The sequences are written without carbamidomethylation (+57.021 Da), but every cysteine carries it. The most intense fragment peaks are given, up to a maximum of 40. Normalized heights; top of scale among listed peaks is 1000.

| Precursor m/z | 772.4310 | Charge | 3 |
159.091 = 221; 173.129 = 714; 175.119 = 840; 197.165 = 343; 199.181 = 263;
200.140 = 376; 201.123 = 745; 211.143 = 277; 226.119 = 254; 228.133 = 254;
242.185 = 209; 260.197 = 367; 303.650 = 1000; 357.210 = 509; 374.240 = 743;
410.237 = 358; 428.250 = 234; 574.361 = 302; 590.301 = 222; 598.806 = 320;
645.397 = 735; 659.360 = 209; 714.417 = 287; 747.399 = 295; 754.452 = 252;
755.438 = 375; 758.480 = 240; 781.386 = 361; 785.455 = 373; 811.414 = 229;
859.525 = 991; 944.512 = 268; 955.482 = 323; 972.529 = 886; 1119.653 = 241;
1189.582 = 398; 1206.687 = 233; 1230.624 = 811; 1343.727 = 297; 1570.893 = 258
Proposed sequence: KLLDNYPQHSFITLASLNLK (99%)
PTMs: none | Elemental formula: C107H171N27O30 | Theoretical neutral mass: 2314.2685 Da | Precursor error: +1.1 ppm | Intensity explained: 40% | Backbone bonds with an ion: 11 of 19 | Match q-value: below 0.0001 | Source protein: Aminoacyltransferase (IGS65_004440, A0AAX1K6G2) | Measured neutral mass: 2314.271 Da
Ion assignments: 859.525 is y8; 972.529 is b8; 374.240 is y3; 645.397 is y6; 357.210 is y3-NH3; 260.197 is y2; 955.482 is b8-NH3; 598.806 is b10²⁺; 574.361 is y5; 747.399 is b6; 758.480 is y7; 428.250 is internal SLNL; 1206.687 is y11; 590.301 is b10-NH3²⁺; 242.185 is b2

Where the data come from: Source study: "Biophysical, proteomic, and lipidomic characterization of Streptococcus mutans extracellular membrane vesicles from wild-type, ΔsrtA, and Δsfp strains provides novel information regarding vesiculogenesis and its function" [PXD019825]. The biological material was derived from Streptococcus mutans serotype C. Conditions of this sample: material: cytoplasmic membrane; medium: Terleckyj defined medium; genotype: srtA deletion. Enzyme: trypsin. What were the spectra measured on? Q Exactive HF.